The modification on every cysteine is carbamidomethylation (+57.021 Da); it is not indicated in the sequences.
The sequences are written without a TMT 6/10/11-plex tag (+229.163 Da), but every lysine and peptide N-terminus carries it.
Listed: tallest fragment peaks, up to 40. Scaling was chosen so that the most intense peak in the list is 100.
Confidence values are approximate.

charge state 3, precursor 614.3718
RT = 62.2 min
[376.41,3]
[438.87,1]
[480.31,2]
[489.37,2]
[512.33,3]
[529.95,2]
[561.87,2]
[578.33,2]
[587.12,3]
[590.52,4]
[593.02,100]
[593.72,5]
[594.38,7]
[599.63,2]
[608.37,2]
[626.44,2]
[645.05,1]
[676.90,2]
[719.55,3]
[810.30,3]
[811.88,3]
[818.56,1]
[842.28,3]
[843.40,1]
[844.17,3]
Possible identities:
#1 KTSTM[Oxidation]VETLK, 90%
Molecular formula: C72[13C]12H148N15[15N]3O24S
Theoretical neutral mass: 1840.0948 Da
Explained intensity: 11%
Organism: Paratrimastix pyriformis
Measured neutral mass: 1840.094 Da
Stretches of unproven order: K1-M5, T8-L9
Ion assignments: 376.41 y1 | 512.33 b5++ | 561.87 b6++ | 590.52 y3 | 626.44 b7++ | 719.55 y4 | 818.56 y5

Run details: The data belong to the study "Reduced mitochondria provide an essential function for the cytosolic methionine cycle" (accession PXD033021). Derived from Paratrimastix pyriformis. Sample details: material: cells; tmt channels: differential centrifugation subcellular fractions (LOPIT). Proteolytic enzyme: trypsin. Acquired on Orbitrap Fusion with CID. Fragment masses are of low resolution, good to about 0.5 m/z.